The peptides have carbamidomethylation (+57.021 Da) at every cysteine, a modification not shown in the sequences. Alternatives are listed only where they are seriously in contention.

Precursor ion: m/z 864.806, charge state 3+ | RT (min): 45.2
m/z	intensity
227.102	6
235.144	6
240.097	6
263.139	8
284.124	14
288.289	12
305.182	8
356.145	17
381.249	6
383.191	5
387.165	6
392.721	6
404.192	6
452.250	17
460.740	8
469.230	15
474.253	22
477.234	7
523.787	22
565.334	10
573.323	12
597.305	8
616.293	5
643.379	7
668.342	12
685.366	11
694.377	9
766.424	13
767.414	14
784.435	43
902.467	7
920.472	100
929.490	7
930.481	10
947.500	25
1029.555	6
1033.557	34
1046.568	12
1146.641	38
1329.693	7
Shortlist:
  QQFPLAVYVVDSVLLPEELFGTK | 99%
Formula: C123H190N26O35; Matched intensity: 83%
Peak assignments: 920.47 -> y8, 784.44 -> b7, 1146.64 -> y10, 1033.56 -> y9, 947.50 -> b8, 452.25 -> y4, 356.15 -> int(PEE), 469.23 -> int(LPEE), 767.41 -> b7-NH3, 766.42 -> b7-H2O, 1046.57 -> b9, 668.34 -> b6-NH3, 685.37 -> b6, 930.48 -> b8-NH3, 565.33 -> y5, 694.38 -> y6, 597.31 -> b5-NH3, 460.74 -> y8²⁺, 263.14 -> int(VY), 305.18 -> y3, 477.23 -> int(YVVD), 1329.69 -> b12-H2O, 929.49 -> b8-H2O, 902.47 -> y8-H2O, 643.38 -> int(PLAVYV), 227.10 -> int(PE), 235.14 -> int(VY-CO), 387.17 -> b3-NH3, 240.10 -> b2-NH3, 404.19 -> b3, 381.25 -> int(PLAV), 616.29 -> int(PEELF)

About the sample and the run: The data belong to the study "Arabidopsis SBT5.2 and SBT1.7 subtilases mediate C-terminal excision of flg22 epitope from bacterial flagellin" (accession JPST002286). Conditions of this sample: organism: Arabidopsis thaliana; strain: Columbia; material: native 2D gel piece of submerged culture medium; genotype: wild type; medium: B5 liquid medium with 1% sucrose; extract: in-gel Lys-C/trypsin digest; in-gel activity: highest active spot. Proteolysis was carried out with trypsin. Setup: Q Exactive, HCD.